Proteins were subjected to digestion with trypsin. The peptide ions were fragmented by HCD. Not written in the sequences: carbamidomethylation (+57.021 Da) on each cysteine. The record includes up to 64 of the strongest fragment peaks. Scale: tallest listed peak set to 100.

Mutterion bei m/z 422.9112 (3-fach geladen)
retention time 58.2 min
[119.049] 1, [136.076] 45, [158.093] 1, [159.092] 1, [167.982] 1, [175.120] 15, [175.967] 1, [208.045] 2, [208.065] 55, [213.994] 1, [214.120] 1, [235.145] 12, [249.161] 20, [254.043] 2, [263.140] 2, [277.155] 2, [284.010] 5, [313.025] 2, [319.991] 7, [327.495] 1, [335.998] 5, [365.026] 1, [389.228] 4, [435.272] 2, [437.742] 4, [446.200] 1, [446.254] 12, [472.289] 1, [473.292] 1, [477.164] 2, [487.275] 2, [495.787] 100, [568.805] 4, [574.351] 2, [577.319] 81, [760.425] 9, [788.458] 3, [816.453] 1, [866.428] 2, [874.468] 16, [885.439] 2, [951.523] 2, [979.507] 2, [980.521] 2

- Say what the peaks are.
  136.076 (imm(Y)), 158.093 (y1-NH3), 159.092 (imm(W)), 175.120 (y1), 214.120 (VN internal), 235.145 (YV-CO internal), 249.161 (a2), 263.140 (YV internal), 277.155 (b2), 389.228 (y5++), 435.272 (y3), 437.742 (y6-NH3++), 446.254 (y6++), 487.275 (y7-NH3++), 495.787 (y7++), 568.805 (y8-NH3++), 574.351 (y4-NH3), 577.319 (y8++), 760.425 (y5-NH3), 874.468 (y6-NH3), 951.523 (a7), 979.507 (b7)

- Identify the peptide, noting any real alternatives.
  LYVNWRFLR
Confidence in the match: firm
Runners-up: nothing close

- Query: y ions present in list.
  y1, y3, y5, y6, y7 and y8.

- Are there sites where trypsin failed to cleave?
  1 missed, following R6.

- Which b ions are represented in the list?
  b2 and b7.

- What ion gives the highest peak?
  The peak at m/z 495.787 comes from y7++, that is, the last 7 residues (VNWRFLR), charge 2+.